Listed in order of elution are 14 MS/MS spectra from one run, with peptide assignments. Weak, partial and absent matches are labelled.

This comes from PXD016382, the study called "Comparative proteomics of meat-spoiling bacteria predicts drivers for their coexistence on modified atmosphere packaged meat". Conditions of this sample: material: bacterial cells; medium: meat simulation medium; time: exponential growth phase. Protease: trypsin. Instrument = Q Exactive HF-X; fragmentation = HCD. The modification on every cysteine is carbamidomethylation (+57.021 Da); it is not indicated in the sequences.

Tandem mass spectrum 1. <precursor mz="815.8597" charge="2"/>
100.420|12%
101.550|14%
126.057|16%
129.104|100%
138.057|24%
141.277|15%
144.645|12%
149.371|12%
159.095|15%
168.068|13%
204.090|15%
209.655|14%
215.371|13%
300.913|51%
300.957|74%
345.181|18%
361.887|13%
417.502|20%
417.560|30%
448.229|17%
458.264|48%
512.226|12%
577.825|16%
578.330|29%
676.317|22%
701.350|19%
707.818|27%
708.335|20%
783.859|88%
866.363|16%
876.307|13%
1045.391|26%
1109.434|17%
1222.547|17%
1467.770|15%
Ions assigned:
ion	m/z
y4	512.226
y9	1045.391
y12++ +KLQ	707.818
b3 +SEK	345.181
b4 +L	458.264
b6 +QD	701.350
y1-H2O	129.104
y4-CH4SO	448.229
y8-CH4SO	866.363
precursor-CH4SO++	783.859
Suggested sequence: SEKLQDESSDAM(ox)M(ox)K (90%)

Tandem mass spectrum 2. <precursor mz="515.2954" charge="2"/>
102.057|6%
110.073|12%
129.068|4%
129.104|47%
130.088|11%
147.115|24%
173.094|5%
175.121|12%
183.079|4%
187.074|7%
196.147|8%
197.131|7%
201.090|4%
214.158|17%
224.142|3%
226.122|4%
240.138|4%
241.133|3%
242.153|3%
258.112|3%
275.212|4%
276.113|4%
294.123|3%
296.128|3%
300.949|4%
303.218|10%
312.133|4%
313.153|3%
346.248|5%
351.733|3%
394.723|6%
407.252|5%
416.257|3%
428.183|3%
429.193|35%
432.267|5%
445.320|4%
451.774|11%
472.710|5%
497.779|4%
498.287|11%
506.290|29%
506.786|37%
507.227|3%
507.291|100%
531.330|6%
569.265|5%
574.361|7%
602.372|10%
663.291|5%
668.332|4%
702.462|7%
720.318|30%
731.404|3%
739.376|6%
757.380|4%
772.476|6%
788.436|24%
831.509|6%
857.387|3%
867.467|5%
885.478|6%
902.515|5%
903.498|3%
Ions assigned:
ion	m/z
y1 +R	175.121
y2 +K	303.218
y3 +E	432.267
y4 +V	531.330
y5 +A	602.372
y6 +E	731.404
y7 +G	788.436
y7++	394.723
b2 +QI	242.153
b2-H2O	224.142
a2	214.158
precursor-H2O++	506.290
precursor-NH3++	506.786
immonium E	102.057
Suggested sequence: QIGEAVEKR (99%)

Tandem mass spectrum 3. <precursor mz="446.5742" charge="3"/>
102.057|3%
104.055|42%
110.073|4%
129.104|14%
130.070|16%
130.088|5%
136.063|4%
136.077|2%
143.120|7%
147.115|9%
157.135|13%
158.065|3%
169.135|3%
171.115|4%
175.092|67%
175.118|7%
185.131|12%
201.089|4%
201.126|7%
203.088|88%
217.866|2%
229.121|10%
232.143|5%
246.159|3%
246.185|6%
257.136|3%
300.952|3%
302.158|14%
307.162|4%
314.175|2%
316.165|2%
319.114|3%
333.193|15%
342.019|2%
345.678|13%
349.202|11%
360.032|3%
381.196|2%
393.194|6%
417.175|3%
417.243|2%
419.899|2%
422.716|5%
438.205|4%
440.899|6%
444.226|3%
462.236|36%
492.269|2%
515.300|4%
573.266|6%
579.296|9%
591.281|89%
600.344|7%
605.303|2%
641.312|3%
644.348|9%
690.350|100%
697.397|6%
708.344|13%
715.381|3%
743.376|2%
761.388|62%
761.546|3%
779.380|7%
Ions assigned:
ion	m/z
y1 +K	147.115
y5	600.344
y6 +P	697.397
y6++	349.202
y10++	605.303
b5	641.312
y1-H2O	129.104
y1-NH3	130.088
precursor-NH3+++	440.899
immonium E	102.057
immonium M	104.055
immonium H	110.073
Suggested sequence: KLM(ox)DHPPENLK (90%)
Likely interfering peptide: MAVEETGR [z=2] - b2 203.088, y2 232.143, b3 302.158, y3 333.193, y4 462.236, y5 591.281, y6 690.350, y7 761.388

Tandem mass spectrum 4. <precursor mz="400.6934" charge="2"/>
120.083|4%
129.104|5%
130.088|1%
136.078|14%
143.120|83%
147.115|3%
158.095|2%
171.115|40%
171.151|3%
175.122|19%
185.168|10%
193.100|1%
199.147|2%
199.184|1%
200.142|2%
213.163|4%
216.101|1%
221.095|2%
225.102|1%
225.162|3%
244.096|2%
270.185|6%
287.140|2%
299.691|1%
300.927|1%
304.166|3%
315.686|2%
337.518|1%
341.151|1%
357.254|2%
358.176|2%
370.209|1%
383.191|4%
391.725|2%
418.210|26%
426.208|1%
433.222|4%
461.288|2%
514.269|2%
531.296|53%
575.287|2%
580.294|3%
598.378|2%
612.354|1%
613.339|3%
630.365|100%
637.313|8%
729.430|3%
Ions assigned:
ion	m/z
y1 +R	175.122
y4 +GNS	433.222
y5 +F	580.294
y6 +G	637.313
b2 +YG	221.095
y1-NH3	158.095
a2	193.100
immonium F	120.083
immonium Y	136.078
Suggested sequence: YGFGNSR (90%)
Likely interfering peptide: AVVLNER [z=2] - b2 171.115, b3 270.185, y2 304.166, y3 418.210, y4 531.296, y5 630.365

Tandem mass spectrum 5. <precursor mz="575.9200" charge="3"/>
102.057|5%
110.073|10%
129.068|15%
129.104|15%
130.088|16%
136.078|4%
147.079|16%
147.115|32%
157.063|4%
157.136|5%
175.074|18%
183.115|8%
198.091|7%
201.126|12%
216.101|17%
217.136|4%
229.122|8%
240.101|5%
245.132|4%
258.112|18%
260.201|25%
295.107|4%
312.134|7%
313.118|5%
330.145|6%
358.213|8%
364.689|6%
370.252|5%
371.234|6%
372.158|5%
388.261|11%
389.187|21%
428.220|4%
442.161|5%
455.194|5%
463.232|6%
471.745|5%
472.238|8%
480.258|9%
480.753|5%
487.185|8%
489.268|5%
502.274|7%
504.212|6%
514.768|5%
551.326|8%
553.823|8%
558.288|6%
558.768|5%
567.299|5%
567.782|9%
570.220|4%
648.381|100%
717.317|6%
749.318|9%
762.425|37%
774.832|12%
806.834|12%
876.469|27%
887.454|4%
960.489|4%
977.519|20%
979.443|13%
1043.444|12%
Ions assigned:
ion	m/z
y8	1043.444
y12++	749.318
y13++ +D	806.834
b2 +LD	229.122
a2	201.126
immonium H	110.073
Suggested sequence: LDDTTHPFM(ox)ESM(ox)NR (60%)

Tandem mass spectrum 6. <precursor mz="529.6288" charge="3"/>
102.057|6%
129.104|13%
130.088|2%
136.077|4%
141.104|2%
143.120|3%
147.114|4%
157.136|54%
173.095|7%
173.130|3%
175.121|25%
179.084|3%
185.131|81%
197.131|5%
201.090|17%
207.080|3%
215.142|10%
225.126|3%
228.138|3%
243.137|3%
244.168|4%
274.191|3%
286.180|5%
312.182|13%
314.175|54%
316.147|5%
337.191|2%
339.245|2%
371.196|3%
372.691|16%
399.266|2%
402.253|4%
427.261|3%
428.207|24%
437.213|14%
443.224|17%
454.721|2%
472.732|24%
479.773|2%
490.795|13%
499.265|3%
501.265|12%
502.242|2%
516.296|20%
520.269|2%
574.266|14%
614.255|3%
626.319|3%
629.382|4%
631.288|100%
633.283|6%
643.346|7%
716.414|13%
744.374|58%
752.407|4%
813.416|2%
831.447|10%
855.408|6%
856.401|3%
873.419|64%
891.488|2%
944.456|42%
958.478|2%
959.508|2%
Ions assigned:
ion	m/z
y1 +R	175.121
y2 +V	274.191
y3 +Q	402.253
y4 +N	516.296
y5 +L	629.382
y6 +S	716.414
y7 +D	831.447
b6	643.346
y4-NH3	499.265
b6-NH3	626.319
immonium E	102.057
Suggested sequence: IKASENLDSLNQVR (90%)
Likely interfering peptide: IAELGMMHR [z=2] - b2 185.131, y2 312.182, b3 314.175, b4 427.261, y3 443.224, y4 574.266, y5 631.288, y6 744.374, y7 873.419, y8 944.456

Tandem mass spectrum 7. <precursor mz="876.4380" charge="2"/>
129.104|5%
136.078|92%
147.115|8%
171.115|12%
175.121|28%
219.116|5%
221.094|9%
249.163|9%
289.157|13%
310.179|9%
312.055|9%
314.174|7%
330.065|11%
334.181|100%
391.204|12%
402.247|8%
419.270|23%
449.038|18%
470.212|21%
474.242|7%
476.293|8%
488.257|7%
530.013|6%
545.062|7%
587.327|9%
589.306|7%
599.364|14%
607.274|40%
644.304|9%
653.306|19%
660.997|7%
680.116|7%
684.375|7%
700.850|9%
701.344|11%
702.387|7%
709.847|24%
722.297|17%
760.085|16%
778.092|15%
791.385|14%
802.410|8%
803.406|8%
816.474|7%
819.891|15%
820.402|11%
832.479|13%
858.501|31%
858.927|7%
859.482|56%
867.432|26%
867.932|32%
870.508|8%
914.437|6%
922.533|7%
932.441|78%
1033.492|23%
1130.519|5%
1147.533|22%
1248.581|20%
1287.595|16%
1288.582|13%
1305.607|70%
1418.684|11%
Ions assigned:
ion	m/z
y1 +K	147.115
y2 +Y	310.179
y3 +C	470.212
y4 +H	607.274
y5 +D	722.297
y7 +PI	932.441
y8 +T	1033.492
y9 +N	1147.533
y10 +T	1248.581
y11 +G	1305.607
y11++	653.306
y12 +L	1418.684
y12++	709.847
y13++ +Y	791.385
y14++ +G	819.891
b2 +IG	171.115
b3 +Y	334.181
y1-H2O	129.104
y7-H2O	914.437
y9-NH3	1130.519
y11-H2O	1287.595
y11-NH3	1288.582
y11-H2O++	644.304
y12-H2O++	700.850
y12-NH3++	701.344
b6-H2O	587.327
b8-H2O	802.410
b8-NH3	803.406
precursor-H2O++	867.432
precursor-NH3++	867.932
internal-GY	221.094
internal-GYLG	391.204
immonium Y	136.078
Suggested sequence: IGYLGTNTPIDHCYK (99%)

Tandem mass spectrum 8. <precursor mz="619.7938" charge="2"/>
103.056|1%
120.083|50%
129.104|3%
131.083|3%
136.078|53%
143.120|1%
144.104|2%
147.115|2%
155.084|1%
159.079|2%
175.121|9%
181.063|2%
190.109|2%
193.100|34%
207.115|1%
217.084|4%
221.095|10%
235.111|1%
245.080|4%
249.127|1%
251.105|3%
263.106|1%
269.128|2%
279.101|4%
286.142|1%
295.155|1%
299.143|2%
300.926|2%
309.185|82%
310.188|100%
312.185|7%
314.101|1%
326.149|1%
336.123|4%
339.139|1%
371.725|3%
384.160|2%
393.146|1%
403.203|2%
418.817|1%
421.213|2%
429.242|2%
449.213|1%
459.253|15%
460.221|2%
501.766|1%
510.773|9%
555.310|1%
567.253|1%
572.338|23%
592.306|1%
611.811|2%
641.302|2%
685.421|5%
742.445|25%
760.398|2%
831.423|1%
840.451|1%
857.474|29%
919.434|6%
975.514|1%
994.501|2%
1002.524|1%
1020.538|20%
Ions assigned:
ion	m/z
y1 +K	147.115
y6	760.398
y8 +SF	994.501
b2 +DE	245.080
y1-H2O	129.104
b3-H2O	314.101
a2	217.084
immonium F	120.083
immonium Y	136.078
Suggested sequence: DESFSYLYSK (90%)

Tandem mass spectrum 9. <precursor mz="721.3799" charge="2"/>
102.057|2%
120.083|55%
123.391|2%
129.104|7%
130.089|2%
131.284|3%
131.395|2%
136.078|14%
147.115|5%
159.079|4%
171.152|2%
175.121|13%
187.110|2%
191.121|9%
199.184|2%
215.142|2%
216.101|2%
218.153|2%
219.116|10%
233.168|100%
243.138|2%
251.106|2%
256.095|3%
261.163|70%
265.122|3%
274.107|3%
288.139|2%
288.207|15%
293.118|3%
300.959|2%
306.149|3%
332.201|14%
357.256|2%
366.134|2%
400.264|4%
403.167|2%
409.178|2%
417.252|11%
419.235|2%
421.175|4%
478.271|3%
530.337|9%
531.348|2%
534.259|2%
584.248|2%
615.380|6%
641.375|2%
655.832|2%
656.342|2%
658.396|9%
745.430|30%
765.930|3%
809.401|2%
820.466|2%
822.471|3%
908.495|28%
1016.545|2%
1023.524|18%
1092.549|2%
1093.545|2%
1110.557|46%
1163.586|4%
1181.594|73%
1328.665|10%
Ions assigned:
ion	m/z
y1 +R	175.121
y2 +L	288.207
y3 +E	417.252
y4 +I	530.337
y5 +Q	658.396
y6 +S	745.430
y7 +Y	908.495
y8 +D	1023.524
y9 +S	1110.557
y10 +A	1181.594
y11 +F	1328.665
b2 +IF	261.163
b3 +A	332.201
b4 +S	419.235
b5 +D	534.259
y5-NH3	641.375
y9-H2O	1092.549
y10-H2O	1163.586
y11-H2O++	655.832
a2	233.168
internal-AS	159.079
internal-FA-CO	191.121
internal-IE-CO	215.142
internal-SQ	216.101
internal-FA	219.116
internal-IE	243.138
internal-YS	251.106
internal-ASD-H2O	256.095
internal-ASD	274.107
internal-FAS-H2O	288.139
internal-FAS	306.149
internal-SDY	366.134
internal-FASD	421.175
immonium E	102.057
immonium F	120.083
immonium Y	136.078
y9-H2O M+1	1093.545
Suggested sequence: IFASDYSQIELR (99%)

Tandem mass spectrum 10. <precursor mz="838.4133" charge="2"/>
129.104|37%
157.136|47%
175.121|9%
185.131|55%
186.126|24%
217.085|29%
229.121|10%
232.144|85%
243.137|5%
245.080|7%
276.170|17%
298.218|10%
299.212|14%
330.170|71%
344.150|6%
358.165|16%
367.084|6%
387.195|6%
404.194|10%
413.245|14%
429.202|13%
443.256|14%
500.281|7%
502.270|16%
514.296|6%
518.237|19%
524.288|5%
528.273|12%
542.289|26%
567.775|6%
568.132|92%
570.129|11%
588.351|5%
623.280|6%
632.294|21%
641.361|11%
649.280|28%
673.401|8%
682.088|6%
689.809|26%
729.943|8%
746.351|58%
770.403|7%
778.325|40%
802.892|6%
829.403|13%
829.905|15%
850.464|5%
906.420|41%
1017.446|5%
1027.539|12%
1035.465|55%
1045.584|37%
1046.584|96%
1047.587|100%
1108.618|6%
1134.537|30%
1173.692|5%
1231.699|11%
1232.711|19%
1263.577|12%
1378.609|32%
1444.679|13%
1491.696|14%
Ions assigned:
ion	m/z
y1 +R	175.121
y2 +G	232.144
y4 +GD	404.194
y5 +N	518.237
y6 +M	649.280
y7 +E	778.325
y8 +K	906.420
y9 +E	1035.465
y10 +V	1134.537
y10++	567.775
y11 +E	1263.577
y11++	632.294
y12 +D	1378.609
y12++	689.809
y13 +I	1491.696
y13++	746.351
y14++ +I	802.892
b2 +AI	185.131
b3 +I	298.218
b4 +D	413.245
b5 +E	542.289
b6 +V	641.361
b7 +E	770.403
b9 +KE	1027.539
b13	1444.679
a2	157.136
a5	514.296
precursor-H2O++	829.403
precursor-NH3++	829.905
internal-DE-CO	217.085
internal-ID	229.121
internal-DE	245.080
internal-DEV	344.150
internal-IDE	358.165
internal-EKE	387.195
Suggested sequence: AIIDEVEKEMNGDGR (99%)

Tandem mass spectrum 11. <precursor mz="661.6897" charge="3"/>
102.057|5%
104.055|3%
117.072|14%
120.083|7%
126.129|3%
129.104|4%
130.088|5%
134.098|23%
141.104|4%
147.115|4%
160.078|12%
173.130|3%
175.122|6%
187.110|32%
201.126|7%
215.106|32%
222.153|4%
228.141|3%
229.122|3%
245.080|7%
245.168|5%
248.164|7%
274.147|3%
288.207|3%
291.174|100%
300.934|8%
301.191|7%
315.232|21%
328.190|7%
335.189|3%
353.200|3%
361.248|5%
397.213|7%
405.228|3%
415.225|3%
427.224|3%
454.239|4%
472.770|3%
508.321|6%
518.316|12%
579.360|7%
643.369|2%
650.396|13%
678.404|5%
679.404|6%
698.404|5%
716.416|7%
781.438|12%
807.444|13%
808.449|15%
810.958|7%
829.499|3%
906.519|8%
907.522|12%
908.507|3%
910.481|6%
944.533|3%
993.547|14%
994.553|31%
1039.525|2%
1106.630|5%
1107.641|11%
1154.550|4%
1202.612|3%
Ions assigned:
ion	m/z
y1 +K	147.115
y2 +T	248.164
y3 +I	361.248
y4 +F	508.321
y5 +A	579.360
y6 +A	650.396
y7 +M	781.438
y8 +E	910.481
y9 +E	1039.525
y10 +D	1154.550
b4	405.228
b5 +L	518.316
b7 +PT	716.416
b8 +I	829.499
b9 +D	944.533
b9++	472.770
b11 +EE	1202.612
y1-H2O	129.104
y1-NH3	130.088
b7-H2O	698.404
a2	141.104
internal-PTID	427.224
immonium E	102.057
immonium M	104.055
immonium F	120.083
Suggested sequence: APHVLPTIDEEMAAFITK (99%)
Likely interfering peptide: DVLSVENYLLR [z=2] - y1 175.122, b2 215.106, y2 288.207, b3 328.190, b4 415.225, y5 678.404, y6 807.444, y7 906.519, y8 993.547, y9 1106.630

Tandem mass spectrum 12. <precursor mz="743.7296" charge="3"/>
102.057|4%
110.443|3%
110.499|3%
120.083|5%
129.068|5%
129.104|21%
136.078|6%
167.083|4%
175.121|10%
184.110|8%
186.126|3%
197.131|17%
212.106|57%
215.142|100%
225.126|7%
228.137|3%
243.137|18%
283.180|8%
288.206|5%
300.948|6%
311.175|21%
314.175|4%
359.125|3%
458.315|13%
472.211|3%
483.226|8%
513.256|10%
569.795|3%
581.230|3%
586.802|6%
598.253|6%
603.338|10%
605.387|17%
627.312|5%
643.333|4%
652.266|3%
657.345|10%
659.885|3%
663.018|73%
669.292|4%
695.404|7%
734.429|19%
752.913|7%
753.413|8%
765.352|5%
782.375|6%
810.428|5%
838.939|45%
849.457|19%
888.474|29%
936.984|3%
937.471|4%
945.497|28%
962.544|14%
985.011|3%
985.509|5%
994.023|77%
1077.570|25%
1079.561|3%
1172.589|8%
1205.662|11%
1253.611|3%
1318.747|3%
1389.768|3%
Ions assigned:
ion	m/z
y1 +R	175.121
y2 +I	288.206
y4 +GI	458.315
y5 +F	605.387
y6 +E	734.429
y7 +D	849.457
y8 +L	962.544
y9 +D	1077.570
y10 +K	1205.662
y10++	603.338
y11 +L	1318.747
y11++	659.885
y12++ +A	695.404
y13++ +D	752.913
y14++ +D	810.428
y15++ +G	838.939
y16++ +V	888.474
y17++ +N	945.497
y18++ +P	994.023
y18+++	663.018
b2 +EI	243.137
y17-NH3++	936.984
y18-H2O++	985.011
y18-NH3++	985.509
b2-H2O	225.126
a1	102.057
a2	215.142
internal-PN-CO	184.110
internal-PN	212.106
internal-PNV	311.175
internal-GDDA	359.125
internal-PNVGD	483.226
internal-PNVGDD	598.253
immonium F	120.083
y13++ M+1	753.413
Suggested sequence: EIPNVGDDALKDLDEFGIIR (99%)

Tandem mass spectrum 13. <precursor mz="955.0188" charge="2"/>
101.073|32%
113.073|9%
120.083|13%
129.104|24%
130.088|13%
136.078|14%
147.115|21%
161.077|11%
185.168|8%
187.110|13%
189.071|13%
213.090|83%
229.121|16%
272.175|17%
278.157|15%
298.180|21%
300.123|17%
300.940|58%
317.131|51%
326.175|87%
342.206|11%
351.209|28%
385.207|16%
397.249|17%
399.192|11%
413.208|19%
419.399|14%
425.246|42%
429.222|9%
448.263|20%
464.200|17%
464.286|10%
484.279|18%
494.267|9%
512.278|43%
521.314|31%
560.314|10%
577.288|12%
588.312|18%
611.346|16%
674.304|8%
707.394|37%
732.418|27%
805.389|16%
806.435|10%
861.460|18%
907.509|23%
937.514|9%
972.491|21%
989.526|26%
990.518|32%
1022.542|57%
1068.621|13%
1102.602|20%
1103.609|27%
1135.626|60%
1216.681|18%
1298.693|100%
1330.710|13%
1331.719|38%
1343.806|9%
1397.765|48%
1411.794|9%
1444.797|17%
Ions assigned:
ion	m/z
y1 +K	147.115
y3 +GF	351.209
y5 +GI	521.314
y6 +W	707.394
y8 +TV	907.509
y9 +D	1022.542
y10 +I	1135.626
y11 +Y	1298.693
y12 +V	1397.765
b2 +VS	187.110
b4 +PD	399.192
b5 +I	512.278
b6 +V	611.346
y1-H2O	129.104
y1-NH3	130.088
b5-H2O	494.267
a5	484.279
internal-SPD	300.123
internal-PDI	326.175
internal-SPDI	413.208
internal-PDIV	425.246
internal-PDIVY	588.312
immonium F	120.083
immonium Y	136.078
Suggested sequence: VSPDIVYIDTVWGIGFK (99%)
Likely interfering peptide: GMQFLDLIQEGNIGLMK [z=2] - b2 189.071, y2 278.157, b3 317.131, y4 448.263, b4 464.200, b5 577.288, y7 732.418, y8 861.460, y9 989.526, y10 1102.602, y12 1330.710

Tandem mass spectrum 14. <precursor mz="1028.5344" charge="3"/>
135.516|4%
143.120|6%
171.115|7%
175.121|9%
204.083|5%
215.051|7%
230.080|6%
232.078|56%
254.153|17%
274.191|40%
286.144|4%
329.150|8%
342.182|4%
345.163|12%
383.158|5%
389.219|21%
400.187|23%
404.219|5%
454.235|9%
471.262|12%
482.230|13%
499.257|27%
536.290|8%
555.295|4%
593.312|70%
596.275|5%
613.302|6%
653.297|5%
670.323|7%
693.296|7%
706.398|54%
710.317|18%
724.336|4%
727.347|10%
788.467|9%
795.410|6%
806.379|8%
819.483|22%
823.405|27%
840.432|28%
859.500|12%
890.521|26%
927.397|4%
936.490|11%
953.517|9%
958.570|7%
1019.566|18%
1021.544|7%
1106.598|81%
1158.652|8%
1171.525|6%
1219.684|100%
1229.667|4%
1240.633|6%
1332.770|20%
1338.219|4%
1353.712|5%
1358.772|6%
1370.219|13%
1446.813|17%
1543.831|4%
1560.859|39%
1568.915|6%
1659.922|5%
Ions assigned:
ion	m/z
y4	404.219
y8	788.467
y9 +A	859.500
y10 +V	958.570
y12 +EA	1158.652
y14 +TV	1358.772
y16 +PI	1568.915
y26++	1370.219
b2 +AC	232.078
b3 +I	345.163
y26-CH4SO++	1338.219
a2	204.083
Suggested sequence: ACIPEESIHSM(ox)PFPITVEAVASALLAADK (90%)